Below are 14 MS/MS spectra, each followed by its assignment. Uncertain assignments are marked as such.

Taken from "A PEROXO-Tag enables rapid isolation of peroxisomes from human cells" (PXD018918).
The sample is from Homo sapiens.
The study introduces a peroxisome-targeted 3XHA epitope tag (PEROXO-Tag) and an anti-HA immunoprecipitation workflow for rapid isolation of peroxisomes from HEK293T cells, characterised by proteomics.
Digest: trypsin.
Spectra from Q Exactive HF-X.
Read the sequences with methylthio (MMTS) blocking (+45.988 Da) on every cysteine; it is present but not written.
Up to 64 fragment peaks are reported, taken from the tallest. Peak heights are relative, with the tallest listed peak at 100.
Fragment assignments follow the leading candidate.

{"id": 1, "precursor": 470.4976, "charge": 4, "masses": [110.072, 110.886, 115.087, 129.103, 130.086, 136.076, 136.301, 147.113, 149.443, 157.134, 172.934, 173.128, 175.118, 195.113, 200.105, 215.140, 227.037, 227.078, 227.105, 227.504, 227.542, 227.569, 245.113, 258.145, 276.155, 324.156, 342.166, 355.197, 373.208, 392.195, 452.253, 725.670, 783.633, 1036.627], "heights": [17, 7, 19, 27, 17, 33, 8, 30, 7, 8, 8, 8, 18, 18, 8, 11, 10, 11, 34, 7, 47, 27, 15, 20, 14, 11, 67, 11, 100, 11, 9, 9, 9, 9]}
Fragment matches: none made
Sequences that fit: no reliable match

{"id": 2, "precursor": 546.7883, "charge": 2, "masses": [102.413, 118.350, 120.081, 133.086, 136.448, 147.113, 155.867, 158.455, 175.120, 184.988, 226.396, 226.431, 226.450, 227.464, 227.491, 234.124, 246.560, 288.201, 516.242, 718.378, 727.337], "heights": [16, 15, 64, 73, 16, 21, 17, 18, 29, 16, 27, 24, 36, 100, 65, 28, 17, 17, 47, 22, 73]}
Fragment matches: none made
Sequences that fit: unassigned

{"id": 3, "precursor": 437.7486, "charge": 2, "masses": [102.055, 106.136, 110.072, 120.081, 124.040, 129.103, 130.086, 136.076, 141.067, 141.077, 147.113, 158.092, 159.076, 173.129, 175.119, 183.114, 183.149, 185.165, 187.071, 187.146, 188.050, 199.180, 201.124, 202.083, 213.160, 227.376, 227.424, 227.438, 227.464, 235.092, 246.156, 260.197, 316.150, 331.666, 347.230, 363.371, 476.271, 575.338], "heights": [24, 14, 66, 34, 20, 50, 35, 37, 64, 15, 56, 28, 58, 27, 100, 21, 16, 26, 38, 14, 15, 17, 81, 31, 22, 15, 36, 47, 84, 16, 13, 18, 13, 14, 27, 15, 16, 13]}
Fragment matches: 147.113: y(1), 260.197: y(2), 347.230: y(3), 476.271: y(4), 575.338: y(5), 187.071: b(2), 129.103: y(1)-H2O, 130.086: y(1)-NH3, 159.076: a(2), 316.150: internal-VES, 102.055: immonium E
Sequences that fit: {"GELVESLK": "95%"}
Molecular formula: C38H67N9O14
Share of listed intensity explained: 28%
Residues the ladder does not order: G1-E2

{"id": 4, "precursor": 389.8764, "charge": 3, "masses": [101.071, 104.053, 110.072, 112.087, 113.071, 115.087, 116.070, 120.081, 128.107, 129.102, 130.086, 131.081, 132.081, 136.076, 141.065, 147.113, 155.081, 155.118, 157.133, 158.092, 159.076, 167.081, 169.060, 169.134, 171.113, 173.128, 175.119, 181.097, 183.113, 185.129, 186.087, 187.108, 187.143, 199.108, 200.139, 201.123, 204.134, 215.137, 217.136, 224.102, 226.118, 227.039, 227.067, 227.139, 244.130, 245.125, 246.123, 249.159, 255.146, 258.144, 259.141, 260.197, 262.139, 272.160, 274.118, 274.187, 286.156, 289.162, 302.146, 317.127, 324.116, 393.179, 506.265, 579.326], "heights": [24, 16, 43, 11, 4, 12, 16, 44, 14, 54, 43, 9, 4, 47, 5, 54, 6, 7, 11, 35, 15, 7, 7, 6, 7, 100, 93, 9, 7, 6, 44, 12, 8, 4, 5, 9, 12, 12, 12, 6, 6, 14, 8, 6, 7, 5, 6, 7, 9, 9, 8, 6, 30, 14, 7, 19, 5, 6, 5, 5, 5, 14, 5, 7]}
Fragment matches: none made
Sequences that fit: unknown

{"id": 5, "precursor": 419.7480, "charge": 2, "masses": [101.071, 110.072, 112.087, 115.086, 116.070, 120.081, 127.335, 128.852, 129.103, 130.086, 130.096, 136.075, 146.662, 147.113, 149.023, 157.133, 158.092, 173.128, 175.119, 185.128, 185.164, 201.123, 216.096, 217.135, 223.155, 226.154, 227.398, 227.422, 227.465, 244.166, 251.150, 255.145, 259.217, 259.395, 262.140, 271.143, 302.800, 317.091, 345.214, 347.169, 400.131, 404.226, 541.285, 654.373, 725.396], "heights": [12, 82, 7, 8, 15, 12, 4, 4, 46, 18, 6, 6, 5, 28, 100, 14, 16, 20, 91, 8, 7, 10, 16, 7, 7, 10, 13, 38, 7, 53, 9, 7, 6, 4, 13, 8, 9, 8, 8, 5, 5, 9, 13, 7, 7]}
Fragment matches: 175.119: y(1), 404.226: y(3), 541.285: y(4), 271.143: y(4)++, 654.373: y(5), 725.396: y(6), 185.128: b(2), 158.092: y(1)-NH3, 262.140: y(4)-H2O++, 157.133: a(2), 101.071: immonium Q, 110.072: immonium H, 112.087: immonium R-NH3
Sequences that fit: {"IALHTQR": "80%"}

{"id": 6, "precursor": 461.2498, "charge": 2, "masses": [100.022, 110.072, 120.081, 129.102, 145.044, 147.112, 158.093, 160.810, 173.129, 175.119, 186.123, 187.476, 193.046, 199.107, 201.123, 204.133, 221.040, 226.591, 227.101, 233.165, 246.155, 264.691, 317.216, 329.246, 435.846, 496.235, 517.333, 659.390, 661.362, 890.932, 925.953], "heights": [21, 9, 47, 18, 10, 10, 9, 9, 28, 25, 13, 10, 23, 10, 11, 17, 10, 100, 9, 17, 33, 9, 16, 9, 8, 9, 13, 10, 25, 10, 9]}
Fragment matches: none made
Sequences that fit: none found

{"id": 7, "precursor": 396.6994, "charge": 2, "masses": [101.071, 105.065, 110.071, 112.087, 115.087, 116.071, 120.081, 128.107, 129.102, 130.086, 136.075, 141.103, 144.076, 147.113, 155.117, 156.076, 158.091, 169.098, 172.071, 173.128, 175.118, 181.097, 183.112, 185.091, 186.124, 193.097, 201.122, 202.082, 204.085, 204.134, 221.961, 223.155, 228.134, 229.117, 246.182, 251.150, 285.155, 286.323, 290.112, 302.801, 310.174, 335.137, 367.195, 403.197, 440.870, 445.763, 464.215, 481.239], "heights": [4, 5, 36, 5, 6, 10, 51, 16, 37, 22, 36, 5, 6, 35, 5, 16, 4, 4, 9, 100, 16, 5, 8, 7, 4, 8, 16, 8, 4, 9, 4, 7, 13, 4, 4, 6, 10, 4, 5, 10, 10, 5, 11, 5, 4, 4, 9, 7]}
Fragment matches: none made
Sequences that fit: no confident match

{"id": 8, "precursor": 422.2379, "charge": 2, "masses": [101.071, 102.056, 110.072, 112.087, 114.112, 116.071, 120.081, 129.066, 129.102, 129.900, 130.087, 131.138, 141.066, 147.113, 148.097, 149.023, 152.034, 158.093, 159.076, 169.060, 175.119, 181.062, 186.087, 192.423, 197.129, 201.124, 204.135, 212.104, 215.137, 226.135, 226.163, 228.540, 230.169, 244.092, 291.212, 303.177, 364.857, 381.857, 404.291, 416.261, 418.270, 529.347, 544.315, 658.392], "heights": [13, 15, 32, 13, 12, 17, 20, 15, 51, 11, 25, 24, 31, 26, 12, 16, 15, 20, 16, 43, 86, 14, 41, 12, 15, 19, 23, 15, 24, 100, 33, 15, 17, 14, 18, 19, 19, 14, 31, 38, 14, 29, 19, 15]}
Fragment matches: 175.119: y(1), 303.177: y(2), 416.261: y(3), 529.347: y(4), 658.392: y(5), 186.087: b(2), 169.060: b(2)-NH3, 158.093: a(2), 101.071: immonium Q, 102.056: immonium E, 112.087: immonium R-NH3
Sequences that fit: {"ANELLQR": "40%", "ANEILQR": "40%"}

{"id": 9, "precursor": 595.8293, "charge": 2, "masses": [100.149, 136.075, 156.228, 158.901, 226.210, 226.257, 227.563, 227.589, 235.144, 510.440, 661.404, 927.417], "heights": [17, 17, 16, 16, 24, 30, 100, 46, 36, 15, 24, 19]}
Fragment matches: 661.404: y(5), 136.075: immonium Y
Sequences that fit: {"TSLNNPYIIR": "60%"}

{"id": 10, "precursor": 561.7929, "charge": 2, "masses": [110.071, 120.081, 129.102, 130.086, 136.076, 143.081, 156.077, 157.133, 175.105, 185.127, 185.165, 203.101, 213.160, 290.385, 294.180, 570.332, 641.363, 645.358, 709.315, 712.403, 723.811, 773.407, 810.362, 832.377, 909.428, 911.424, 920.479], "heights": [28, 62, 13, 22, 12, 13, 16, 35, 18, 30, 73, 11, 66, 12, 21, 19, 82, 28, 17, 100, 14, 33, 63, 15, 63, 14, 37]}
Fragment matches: 773.407: y(6), 920.479: y(7), 203.101: b(2), 175.105: a(2), 120.081: immonium F
Sequences that fit: {"TTFEDLIQR": "35%", "TTFQDELIR": "25%", "VLVTTNVCAR isolated at M+1": "5%"}

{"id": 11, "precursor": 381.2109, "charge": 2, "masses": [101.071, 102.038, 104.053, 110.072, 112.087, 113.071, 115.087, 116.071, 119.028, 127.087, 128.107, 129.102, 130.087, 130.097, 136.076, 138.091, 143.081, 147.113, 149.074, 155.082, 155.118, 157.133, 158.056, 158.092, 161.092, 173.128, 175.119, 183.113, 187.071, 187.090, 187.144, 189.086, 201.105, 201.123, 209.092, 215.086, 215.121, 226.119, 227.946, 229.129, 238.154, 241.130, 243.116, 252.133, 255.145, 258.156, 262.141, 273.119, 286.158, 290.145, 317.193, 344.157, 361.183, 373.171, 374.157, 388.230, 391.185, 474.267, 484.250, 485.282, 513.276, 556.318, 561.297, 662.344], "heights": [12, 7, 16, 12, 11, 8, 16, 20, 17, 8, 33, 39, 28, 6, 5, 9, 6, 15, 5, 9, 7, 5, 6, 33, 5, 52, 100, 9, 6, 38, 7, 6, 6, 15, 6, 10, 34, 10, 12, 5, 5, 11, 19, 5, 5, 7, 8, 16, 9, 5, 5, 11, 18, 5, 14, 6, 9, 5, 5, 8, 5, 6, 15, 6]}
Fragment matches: 175.119: y(1), 290.145: y(2), 361.183: y(3), 474.267: y(4), 561.297: y(5), 662.344: y(6), 201.123: b(2), 158.092: y(1)-NH3, 273.119: y(2)-NH3, 344.157: y(3)-NH3, 183.113: b(2)-H2O, 173.128: a(2), 112.087: immonium R-NH3
Sequences that fit: {"VTSIADR": "95%"}
Molecular formula: C31H56N10O12
Share of listed intensity explained: 34%
Residues the ladder does not order: none

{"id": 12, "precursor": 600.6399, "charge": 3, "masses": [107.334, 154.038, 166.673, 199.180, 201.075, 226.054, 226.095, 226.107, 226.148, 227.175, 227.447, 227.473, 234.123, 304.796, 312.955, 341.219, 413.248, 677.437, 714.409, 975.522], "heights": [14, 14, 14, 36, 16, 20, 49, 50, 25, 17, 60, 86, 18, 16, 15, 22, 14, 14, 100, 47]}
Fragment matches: none made
Sequences that fit: unassigned

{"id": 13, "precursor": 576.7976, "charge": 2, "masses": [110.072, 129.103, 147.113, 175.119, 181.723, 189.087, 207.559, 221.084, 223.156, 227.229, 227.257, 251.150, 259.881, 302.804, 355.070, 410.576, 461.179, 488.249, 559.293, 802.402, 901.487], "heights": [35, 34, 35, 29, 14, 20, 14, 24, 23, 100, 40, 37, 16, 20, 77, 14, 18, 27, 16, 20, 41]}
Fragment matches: none made
Sequences that fit: no confident match

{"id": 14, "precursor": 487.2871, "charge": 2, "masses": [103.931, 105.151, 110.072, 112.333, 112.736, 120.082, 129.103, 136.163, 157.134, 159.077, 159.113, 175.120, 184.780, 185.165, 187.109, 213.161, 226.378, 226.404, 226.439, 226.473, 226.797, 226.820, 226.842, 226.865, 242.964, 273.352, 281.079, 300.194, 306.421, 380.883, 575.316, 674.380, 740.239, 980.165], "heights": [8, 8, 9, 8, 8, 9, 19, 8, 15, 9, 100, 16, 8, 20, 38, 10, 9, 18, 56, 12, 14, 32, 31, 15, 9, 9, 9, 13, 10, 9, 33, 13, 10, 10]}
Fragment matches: none made
Sequences that fit: unassigned